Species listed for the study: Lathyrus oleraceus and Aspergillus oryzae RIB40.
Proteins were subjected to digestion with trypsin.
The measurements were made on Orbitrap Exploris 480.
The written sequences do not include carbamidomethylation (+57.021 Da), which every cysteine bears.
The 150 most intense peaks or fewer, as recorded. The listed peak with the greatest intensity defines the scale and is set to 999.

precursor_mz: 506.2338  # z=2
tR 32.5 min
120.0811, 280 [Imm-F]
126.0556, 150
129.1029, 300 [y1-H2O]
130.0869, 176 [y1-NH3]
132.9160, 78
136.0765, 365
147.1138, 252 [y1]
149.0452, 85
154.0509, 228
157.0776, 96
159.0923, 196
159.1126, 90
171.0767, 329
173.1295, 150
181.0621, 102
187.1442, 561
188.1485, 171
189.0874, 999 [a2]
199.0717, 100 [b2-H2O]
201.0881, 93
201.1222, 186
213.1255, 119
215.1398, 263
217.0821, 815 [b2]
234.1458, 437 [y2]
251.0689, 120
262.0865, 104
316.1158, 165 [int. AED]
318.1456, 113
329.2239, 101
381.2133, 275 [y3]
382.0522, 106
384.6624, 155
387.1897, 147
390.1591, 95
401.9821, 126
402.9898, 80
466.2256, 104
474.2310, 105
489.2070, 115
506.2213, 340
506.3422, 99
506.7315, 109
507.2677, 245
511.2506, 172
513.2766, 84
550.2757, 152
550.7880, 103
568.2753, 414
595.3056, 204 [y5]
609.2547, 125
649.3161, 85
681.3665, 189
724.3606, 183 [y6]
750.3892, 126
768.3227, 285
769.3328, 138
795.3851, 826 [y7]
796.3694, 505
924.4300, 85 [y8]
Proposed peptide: SEAEDVFSK
Confidence in the match: firm
Alternative assignments: none close
Calculated mass: 1010.4557 Da; Precursor error: -2.6 ppm; Cleavages seen: 7 of 8; Observed mass: 1010.453 Da; Order not shown by the fragments: D5-V6